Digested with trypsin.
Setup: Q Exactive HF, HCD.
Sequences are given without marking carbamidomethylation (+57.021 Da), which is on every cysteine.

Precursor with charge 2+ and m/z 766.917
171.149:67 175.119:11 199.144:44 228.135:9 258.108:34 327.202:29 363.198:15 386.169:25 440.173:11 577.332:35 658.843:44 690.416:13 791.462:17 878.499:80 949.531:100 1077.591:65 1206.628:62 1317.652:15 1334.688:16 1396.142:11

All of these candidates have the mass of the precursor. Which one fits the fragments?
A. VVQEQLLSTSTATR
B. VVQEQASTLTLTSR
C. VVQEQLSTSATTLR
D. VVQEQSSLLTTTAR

B, sequence VVQEQASTLTLTSR. Totals of matched b and y ions: 7 for A, 12 for B, 7 for C and 7 for D.

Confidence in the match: 99%
Fragment ions: 171.15 -> a(2), 175.12 -> y(1), 199.14 -> b(2), 228.14 -> int. VQ, 258.11 -> int. QE, 327.20 -> b(3), 363.20 -> y(3), 386.17 -> int. QEQ, 577.33 -> y(5), 658.84 -> y(12)-H2O^2+, 690.42 -> y(6), 791.46 -> y(7), 878.50 -> y(8), 949.53 -> y(9), 1077.59 -> y(10), 1206.63 -> y(11), 1317.65 -> y(12)-NH3, 1334.69 -> y(12)